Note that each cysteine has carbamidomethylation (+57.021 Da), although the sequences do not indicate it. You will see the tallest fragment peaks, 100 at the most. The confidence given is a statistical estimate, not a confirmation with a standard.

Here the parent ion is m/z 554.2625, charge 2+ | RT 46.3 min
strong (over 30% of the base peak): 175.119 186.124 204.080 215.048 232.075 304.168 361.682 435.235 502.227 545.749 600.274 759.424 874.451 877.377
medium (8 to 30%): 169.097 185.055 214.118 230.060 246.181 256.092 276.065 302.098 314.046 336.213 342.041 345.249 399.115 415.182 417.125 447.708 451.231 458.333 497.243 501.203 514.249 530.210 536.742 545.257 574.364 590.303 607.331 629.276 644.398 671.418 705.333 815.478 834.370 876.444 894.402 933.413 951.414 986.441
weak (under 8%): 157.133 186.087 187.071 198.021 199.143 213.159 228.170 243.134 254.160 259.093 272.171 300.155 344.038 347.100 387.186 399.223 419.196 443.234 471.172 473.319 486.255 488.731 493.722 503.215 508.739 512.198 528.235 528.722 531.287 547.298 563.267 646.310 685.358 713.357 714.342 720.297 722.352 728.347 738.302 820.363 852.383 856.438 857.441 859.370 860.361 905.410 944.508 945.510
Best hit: NVGDDFRER
ID confidence: near certain
Mods: none; Chemical formula: C45H70N16O17; Theoretical neutral mass: 1106.5105 Da; Intensity explained: 37%; Cleavages seen: 6 of 8; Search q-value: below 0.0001; Source protein: Octaprenyl diphosphate synthase (ddsA, Q5LX97); Organism: Ruegeria pomeroyi; Precursor neutral mass: 1106.510 Da
Interpreted peaks: a2 at 186.12 | y4 2+ at 304.17 | p-NH3 2+ at 545.75 | y5 2+ at 361.68 | y1 at 175.12 | y7-NH3 at 877.38 | b2 at 214.12 | y8 2+ at 497.24 | y4 at 607.33 | y7 at 894.40 | y7 2+ at 447.71 | y4-NH3 at 590.30 | b8 at 933.41 | y5-NH3 at 705.33 | p-H2O 2+ at 545.26 | y5 at 722.35 | y6 2+ at 419.20 | y3-NH3 at 443.23 | a8 at 905.41 | y6-NH3 at 820.36 | y8-NH3 2+ at 488.73
Further peaks fit a co-eluting peptide: DRGGDVIEGSPTAVKR, charge 3, m/z 552.96; its peaks: y4 at 473.32 | b5 at 501.20 | y5 at 574.36 | b6 at 600.27 | y6 at 671.42 | b7 at 713.36 | y8 at 815.48

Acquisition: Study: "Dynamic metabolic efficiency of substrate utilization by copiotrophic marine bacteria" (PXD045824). Species listed for the study: Alteromonas macleodii and Ruegeria pomeroyi DSS-3. The sample: strain: DSS-3; material: cells; medium: acetate. Peptides were generated by digestion with trypsin. The instrument in this experiment was Orbitrap Fusion.